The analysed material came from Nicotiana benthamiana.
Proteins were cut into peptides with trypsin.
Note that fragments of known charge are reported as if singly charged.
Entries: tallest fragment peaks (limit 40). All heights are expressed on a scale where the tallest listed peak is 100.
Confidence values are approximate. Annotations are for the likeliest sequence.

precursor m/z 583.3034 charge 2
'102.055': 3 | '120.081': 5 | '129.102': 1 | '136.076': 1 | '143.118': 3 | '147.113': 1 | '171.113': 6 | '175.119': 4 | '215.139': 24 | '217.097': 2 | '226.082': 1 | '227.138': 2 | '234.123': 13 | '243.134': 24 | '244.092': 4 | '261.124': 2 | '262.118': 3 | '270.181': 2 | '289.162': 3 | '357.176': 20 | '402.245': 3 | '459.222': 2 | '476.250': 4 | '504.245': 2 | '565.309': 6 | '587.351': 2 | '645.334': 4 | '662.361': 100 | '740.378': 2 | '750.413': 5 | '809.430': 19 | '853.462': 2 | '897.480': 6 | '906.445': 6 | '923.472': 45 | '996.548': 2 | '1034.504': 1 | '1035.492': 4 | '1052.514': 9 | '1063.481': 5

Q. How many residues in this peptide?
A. The peptide has 9 residues.

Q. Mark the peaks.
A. y1 +R = 175.119, y2 +N = 289.162, y3 +L = 402.245, y4 +Y = 565.309, y5 +P = 662.361, y6 +F = 809.430, y7 +N = 923.472, y8 +E = 1052.514, b2 +LE = 243.134, b3 +N = 357.176, b4 +F = 504.245, y5-17 = 645.334, y7-17 = 906.445, y8-18 = 1034.504, y8-17 = 1035.492, a2 = 215.139, a4 = 476.250, int. EN-18 = 226.082, int. NF-28 = 234.123, int. EN = 244.092, int. PY = 261.124, int. NF = 262.118, imm E = 102.055, imm F = 120.081, imm Y = 136.076

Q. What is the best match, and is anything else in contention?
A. LENFPYLNR (99%)

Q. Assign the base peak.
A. mz=662.361; ion=y5; description=the last 5 residues (PYLNR), charge 1+

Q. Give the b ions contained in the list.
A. b2, b3 and b4.

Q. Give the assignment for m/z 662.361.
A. That's y5 at m/z 662.361, in other words the last 5 residues (PYLNR), charge 1+.

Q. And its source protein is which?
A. U2 small nuclear ribonucleoprotein A' (LOC107774413, A0A1S3YBD8, Nicotiana tabacum), residues 57 to 65.